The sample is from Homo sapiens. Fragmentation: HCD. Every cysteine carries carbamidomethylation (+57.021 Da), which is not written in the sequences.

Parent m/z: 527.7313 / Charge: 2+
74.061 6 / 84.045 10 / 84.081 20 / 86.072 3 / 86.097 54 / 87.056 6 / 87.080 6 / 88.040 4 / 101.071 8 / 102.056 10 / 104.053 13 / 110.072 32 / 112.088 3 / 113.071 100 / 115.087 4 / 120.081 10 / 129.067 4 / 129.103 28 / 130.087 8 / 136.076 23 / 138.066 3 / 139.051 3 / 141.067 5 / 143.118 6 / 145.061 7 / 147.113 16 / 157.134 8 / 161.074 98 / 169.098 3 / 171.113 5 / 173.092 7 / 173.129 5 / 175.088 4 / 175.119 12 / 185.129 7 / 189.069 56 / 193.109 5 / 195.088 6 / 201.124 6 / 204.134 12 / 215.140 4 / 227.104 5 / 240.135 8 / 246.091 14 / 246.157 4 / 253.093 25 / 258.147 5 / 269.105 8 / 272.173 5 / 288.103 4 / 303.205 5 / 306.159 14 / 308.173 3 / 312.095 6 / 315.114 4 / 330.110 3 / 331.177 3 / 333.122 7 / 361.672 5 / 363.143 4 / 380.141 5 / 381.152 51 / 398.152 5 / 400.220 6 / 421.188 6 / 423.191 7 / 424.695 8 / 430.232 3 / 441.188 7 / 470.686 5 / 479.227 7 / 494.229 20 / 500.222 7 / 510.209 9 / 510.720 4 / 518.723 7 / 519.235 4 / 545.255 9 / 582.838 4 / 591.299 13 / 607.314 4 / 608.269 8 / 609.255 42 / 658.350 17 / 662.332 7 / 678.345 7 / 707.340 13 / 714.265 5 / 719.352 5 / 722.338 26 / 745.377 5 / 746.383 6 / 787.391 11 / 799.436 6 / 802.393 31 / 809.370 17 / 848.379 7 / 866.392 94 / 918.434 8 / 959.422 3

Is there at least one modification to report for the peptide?
Yes - oxidation on M8.

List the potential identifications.
GMGSLDAM(+15.99)EK
Probability: 99%
Could also be: none

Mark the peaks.
y1	147.11
y3	423.19
y4	494.23
y5	609.26
y6	722.34
y6^2+	361.67
y7	809.37
y8	866.39
b2	189.07
b3	246.09
b4	333.12
y1-18	129.10
y1-17	130.09
y2-18	258.15
y4-64	430.23
y5-64	545.26
y7-64	745.38
y8-64	802.39
y8-18	848.38
y8-18^2+	424.70
b4-18	315.11
a2	161.07
parent-18^2+	518.72
immonium E-18	84.05
immonium K-17	84.08
immonium L/I	86.10
immonium D	88.04
immonium E	102.06
immonium M	104.05